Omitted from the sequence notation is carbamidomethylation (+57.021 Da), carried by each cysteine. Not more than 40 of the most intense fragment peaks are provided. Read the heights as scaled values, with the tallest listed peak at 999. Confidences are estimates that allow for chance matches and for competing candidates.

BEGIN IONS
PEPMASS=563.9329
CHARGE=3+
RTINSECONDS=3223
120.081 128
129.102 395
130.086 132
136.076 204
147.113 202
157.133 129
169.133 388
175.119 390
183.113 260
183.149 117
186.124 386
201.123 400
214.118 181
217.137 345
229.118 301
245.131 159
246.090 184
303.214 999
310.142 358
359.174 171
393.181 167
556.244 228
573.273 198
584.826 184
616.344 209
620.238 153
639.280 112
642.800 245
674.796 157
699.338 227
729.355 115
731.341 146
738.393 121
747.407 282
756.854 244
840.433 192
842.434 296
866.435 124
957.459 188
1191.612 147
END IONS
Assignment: LDLAGRDLTDYM(ox)M(diox)K
Estimated confidence: 40%
Precursor neutral mass: 1688.777 Da
Ions assigned: y1 147.11, y2 310.14, y4 620.24, y10^2+ 639.28, y11^2+ 674.80, y12^2+ 731.34, b2 229.12, y1-H2O 129.10, y1-NH3 130.09, y3-CH4SO 393.18, y4-CH4SO 556.24, y11-CH4SO^2+ 642.80, y12-CH4SO^2+ 699.34, a2 201.12, immonium Y 136.08

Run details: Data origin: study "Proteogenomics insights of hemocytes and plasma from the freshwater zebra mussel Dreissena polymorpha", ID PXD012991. The sample is from Dreissena polymorpha. The proteins were cleaved with trypsin. Measurements were performed with Q Exactive as the instrument.